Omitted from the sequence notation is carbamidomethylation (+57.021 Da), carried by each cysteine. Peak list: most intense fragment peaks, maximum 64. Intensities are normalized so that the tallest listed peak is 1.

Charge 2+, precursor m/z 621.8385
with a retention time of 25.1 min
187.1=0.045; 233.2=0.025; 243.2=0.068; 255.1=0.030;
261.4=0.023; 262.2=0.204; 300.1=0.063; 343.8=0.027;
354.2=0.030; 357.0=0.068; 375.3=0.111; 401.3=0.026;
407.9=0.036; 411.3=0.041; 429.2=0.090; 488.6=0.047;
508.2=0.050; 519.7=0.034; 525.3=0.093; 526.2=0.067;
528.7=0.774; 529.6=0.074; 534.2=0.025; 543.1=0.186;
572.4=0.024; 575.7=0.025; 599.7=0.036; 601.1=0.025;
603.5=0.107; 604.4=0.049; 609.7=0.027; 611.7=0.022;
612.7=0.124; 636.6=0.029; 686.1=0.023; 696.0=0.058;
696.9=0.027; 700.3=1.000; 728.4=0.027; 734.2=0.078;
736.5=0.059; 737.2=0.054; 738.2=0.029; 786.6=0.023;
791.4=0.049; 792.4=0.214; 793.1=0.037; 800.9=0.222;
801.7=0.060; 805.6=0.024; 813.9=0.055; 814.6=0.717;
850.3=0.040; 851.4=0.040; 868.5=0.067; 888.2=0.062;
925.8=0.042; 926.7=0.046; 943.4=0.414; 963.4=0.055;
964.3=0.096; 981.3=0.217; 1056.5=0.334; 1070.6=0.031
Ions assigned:
* 262.2 = y2
* 375.3 = y3
* 603.5 = y5
* 700.3 = y6
* 814.6 = y7
* 943.4 = y8
* 1056.5 = y9
* 528.7 = y9++
* 187.1 = b2
* 300.1 = b3
* 429.2 = b4
* 543.1 = b5
* 868.5 = b8
* 981.3 = b9
* 411.3 = b4-H2O
* 525.3 = b5-H2O
* 851.4 = b8-NH3
* 963.4 = b9-H2O
* 964.3 = b9-NH3
* 401.3 = a4
* 612.7 = prec-H2O++
* 604.4 = y5 isotope
Shortlist:
- SVLENPDLISR (prob. 99%)
Modified residues: none
Theoretical neutral mass: 1241.6616 Da
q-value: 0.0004

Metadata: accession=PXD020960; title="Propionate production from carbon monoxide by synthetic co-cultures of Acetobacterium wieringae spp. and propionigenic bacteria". Organisms in this study: Acetobacterium wieringae and Anaerotignum neopropionicum DSM 3847. Recorded for this sample: strain: Acetobacterium wieringae strain JM + Anaerotignum neopropionicum DSM 3847; material: cell pellet; treatment: carbon monoxide with 20 mM acetate; medium: basal medium with 1 mM formate, 0.1 g/L yeast extract, 20 mM acetate, CO/N2/CO2 (50:30:20) headspace; time: day 4; extract: SDS lysate, in-gel trypsin digest; fraction: gel slice 2. Digestion of the proteins employed trypsin. Fragmentation by CID; spectra measured on LTQ Orbitrap. Fragment masses are of low resolution, good to about 0.5 m/z.